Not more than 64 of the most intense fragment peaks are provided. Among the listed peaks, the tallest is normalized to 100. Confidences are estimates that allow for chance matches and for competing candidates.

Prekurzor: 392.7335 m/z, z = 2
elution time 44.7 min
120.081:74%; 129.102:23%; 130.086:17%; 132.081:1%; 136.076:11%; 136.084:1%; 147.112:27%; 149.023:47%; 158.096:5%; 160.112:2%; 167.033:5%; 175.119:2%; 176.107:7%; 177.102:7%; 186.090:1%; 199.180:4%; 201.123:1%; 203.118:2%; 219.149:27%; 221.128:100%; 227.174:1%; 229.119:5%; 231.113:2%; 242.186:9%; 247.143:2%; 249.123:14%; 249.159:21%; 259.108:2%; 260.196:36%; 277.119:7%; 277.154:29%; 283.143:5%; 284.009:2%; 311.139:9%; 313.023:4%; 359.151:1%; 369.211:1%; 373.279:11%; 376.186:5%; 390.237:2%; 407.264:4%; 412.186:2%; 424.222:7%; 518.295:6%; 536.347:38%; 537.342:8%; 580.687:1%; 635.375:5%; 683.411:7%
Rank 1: TFYLIK
Reliability: near certain, 98%
Chemical formula: C40H61N7O9 | Mass error: -0.8 ppm | Taxon: Homo sapiens | Observed mass: 783.452 Da | Order taken from the database: none
Interpreted peaks:
120.081:74% imm(F); 129.102:23% y_1-H2O; 130.086:17% y_1-NH3; 132.081:1% n/a; 136.076:11% imm(Y); 136.084:1% n/a; 147.112:27% y_1; 149.023:47% n/a; 158.096:5% n/a; 160.112:2% n/a; 167.033:5% n/a; 175.119:2% n/a; 176.107:7% n/a; 177.102:7% n/a; 186.090:1% n/a; 199.180:4% LI-CO internal; 201.123:1% n/a; 203.118:2% n/a; 219.149:27% n/a; 221.128:100% a_2; 227.174:1% LI internal; 229.119:5% n/a; 231.113:2% b_2-H2O; 242.186:9% y_2-H2O; 247.143:2% n/a; 249.123:14% b_2; 249.159:21% YL-CO internal; 259.108:2% n/a; 260.196:36% y_2; 277.119:7% n/a; 277.154:29% YL internal; 283.143:5% FY-CO internal; 284.009:2% n/a; 311.139:9% FY internal; 313.023:4% n/a; 359.151:1% n/a; 369.211:1% n/a; 373.279:11% y_3; 376.186:5% n/a; 390.237:2% YLI internal; 407.264:4% n/a; 412.186:2% b_3; 424.222:7% FYL internal; 518.295:6% n/a; 536.347:38% y_4; 537.342:8% n/a; 580.687:1% n/a; 635.375:5% n/a; 683.411:7% y_5

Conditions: Sample source (organism): Homo sapiens. Enzyme used for proteolysis: trypsin. Spectra were acquired by HCD fragmentation.